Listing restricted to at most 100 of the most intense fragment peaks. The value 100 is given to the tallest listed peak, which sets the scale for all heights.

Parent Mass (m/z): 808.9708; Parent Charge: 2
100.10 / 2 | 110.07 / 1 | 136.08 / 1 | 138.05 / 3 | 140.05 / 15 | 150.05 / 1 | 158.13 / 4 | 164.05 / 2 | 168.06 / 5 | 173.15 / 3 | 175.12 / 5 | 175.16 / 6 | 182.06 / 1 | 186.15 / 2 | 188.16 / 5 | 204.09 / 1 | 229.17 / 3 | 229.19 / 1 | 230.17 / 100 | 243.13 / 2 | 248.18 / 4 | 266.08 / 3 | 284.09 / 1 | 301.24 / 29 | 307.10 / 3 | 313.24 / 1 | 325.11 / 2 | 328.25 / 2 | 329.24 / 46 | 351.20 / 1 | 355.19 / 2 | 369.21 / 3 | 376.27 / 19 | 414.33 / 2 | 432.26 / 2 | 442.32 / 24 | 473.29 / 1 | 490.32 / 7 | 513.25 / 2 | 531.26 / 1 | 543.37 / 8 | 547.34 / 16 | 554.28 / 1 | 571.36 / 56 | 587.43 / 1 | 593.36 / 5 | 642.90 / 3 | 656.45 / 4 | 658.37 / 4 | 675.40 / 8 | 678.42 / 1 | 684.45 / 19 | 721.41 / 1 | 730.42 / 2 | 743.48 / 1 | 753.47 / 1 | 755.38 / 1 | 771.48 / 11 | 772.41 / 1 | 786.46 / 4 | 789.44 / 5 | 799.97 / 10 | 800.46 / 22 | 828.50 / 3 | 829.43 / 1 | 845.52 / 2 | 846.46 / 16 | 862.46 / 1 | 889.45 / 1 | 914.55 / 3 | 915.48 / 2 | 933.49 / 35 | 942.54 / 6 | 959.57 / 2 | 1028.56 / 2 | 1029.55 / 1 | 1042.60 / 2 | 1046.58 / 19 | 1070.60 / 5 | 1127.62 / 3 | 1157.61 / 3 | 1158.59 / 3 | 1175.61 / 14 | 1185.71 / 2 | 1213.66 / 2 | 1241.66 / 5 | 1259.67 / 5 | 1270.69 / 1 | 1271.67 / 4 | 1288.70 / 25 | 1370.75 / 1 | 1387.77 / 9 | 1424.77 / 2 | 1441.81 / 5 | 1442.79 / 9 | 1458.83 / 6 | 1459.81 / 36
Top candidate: (tmt)-VLEISGNQGNK(tmt)
Probability: 99%
Mods: a TMT 6/10/11-plex tag on the N-terminus and a TMT 6/10/11-plex tag on K11 | Molecular formula: C64[13C]8H123N17[15N]2O22 | Monoisotopic mass: 1615.9299 Da | Mass error: -1.8 ppm | Share of listed intensity explained: 74% | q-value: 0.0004 | Protein's organism: Nematostella vectensis | Neutral mass: 1615.927 Da
Fragment matches:
230.17 → intact tag
243.13 → internal-LE
301.24 → a1
329.24 → b1
376.27 → y1
414.33 → a2
442.32 → b2
473.29 → y2-NH3
490.32 → y2
543.37 → a3
547.34 → y3
571.36 → b3
656.45 → a4
658.37 → y4-NH3
675.40 → y4
684.45 → b4
743.48 → a5
753.47 → b5-H2O
771.48 → b5
772.41 → y5-NH3
789.44 → y5
799.97 → precursor-H2O^2
800.46 → precursor-NH3^2
828.50 → b6
829.43 → y6-NH3
846.46 → y6
914.55 → a7
915.48 → y7-H2O
933.49 → y7
942.54 → b7
1028.56 → y8-H2O
1029.55 → y8-NH3
1042.60 → a8
1046.58 → y8
1070.60 → b8
1127.62 → b9
1157.61 → y9-H2O
1158.59 → y9-NH3
1175.61 → y9
1213.66 → a10
1241.66 → b10
1270.69 → y10-H2O
1271.67 → y10-NH3
1288.70 → y10

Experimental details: Sample source (organism): Nematostella vectensis. Sample details: material: decellularized mesoglea (extracellular matrix). The peptides result from digestion with trypsin. MS instrument: Q Exactive.